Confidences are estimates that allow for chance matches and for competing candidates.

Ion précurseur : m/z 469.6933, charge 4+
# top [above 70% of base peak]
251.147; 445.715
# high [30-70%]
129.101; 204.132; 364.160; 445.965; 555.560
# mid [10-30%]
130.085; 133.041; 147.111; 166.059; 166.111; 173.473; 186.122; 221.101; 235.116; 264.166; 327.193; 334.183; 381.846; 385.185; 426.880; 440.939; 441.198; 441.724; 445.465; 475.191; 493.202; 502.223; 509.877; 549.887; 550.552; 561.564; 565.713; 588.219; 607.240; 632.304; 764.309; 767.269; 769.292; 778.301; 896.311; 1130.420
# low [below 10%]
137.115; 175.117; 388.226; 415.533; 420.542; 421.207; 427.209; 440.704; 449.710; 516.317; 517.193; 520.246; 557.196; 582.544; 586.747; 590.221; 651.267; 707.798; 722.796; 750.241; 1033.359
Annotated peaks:
* 129.101 = y1-H2O+
* 130.085 = y1-NH3+
* 133.041 = imm C(cam)
* 147.111 = y1+
* 186.122 = y2-H2O+
* 204.132 = y2+
* 251.147 = b2+
* 334.183 = b3-H3PO4+
* 364.160 = y3+
* 441.724 = b8-H3PO4++
* 475.191 = y4-H2O+
* 493.202 = y4+
* 517.193 = y8++
* 520.246 = b5-H3PO4+
* 557.196 = y9-NH3++
* 565.713 = y9++
* 588.219 = y14+++
* 590.221 = y5-NH3+
* 607.240 = y5+
* 707.798 = b12-H3PO4++
* 722.796 = y12++
* 750.241 = y6-NH3+
* 764.309 = y13-H3PO4++
* 767.269 = y6+
* 896.311 = y7+
* 1033.359 = y8+
* 1130.420 = y9+
Best candidate: IHT(ph)GEKPHEC(cam)NEC(cam)GK (very strong)
Theoretical neutral mass: 1874.7441 Da; Bond coverage: 12 of 14

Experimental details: Derived from Homo sapiens. The spectra were recorded on Orbitrap Fusion.